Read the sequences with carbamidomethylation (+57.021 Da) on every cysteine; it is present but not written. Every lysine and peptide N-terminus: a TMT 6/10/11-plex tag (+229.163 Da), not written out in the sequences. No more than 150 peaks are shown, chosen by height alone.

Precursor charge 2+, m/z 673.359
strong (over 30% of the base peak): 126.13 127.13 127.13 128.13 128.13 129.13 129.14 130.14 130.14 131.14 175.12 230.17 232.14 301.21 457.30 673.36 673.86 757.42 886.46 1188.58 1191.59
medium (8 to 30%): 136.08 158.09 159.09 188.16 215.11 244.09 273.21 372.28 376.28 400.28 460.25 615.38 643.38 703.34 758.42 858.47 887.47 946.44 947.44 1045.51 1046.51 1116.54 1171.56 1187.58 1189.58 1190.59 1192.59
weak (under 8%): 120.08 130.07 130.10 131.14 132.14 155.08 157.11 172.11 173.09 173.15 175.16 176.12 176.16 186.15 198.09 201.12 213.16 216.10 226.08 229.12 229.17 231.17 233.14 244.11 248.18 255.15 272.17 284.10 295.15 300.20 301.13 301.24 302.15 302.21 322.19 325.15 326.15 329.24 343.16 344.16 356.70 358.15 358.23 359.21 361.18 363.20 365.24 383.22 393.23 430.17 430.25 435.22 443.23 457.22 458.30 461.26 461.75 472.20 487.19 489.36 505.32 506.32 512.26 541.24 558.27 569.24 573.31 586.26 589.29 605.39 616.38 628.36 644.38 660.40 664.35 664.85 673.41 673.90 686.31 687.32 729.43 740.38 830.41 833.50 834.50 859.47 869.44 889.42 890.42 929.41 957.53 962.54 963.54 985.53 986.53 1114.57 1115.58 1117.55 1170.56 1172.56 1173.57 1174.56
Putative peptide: AVGWNEVEGR
Match probability: 99%
Bond coverage: 9 of 9
Organism: Mus musculus
Measured neutral mass: 1344.703 Da
Residues whose order the peaks leave open: none
Annotation:
ion	m/z
reporter	126.13
reporter	127.13
reporter	127.13
reporter	128.13
reporter	128.13
reporter	129.13
reporter	129.14
reporter	130.14
reporter	130.14
reporter	131.14
reporter	131.14
reporter 13C	132.14
y1-H2O	157.11
y1-NH3	158.09
Imm-W	159.09
y1	175.12
y1 13C	176.12
EV-CO internal	201.12
y2-NH3	215.11
NE-CO internal	216.10
NE-H2O internal	226.08
EV internal	229.12
whole tag	230.17
whole tag 13C	231.17
y2	232.14
y2 13C	233.14
NE internal	244.09
GW internal	244.11
a1	273.21
y5++	295.15
WN internal	301.13
b1	301.21
b1 13C	302.21
NEV-H2O internal	325.15
NEV internal	343.16
y3-NH3	344.16
GWN internal	358.15
y3	361.18
a2	372.28
b2	400.28
WNE internal	430.17
y4-NH3	443.23
VGWN internal	457.22
b3	457.30
b3 13C	458.30
y4	460.25
y4 13C	461.26
NEVE internal	472.20
GWNE internal	487.19
y5	589.29
a4	615.38
a4 13C	616.38
b4	643.38
b4 13C	644.38
precursor-H2O++	664.35
precursor-NH3++	664.85
precursor++	673.36
precursor++ 13C	673.86
y6-NH3	686.31
y6-NH3 13C	687.32
y6	703.34
a5	729.43
b5	757.42
b5 13C	758.42
a6	858.47
a6 13C	859.47
b6-NH3	869.44
b6	886.46
b6 13C	887.47
y7	889.42
y7 13C	890.42
y8-NH3	929.41
y8	946.44
y8 13C	947.44
a7	957.53
b7	985.53
b7 13C	986.53
y9	1045.51
y9 13C	1046.51
b8	1114.57
b8 13C	1115.58

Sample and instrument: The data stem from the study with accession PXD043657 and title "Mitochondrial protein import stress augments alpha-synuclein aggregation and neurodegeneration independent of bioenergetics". Taxon: Mus musculus. Experimental condition: material: spinal cord, Triton X-100 insoluble fraction; extract: 0.5% Triton X-100 insoluble fraction. Digest: trypsin. The instrument used was Orbitrap Fusion Lumos.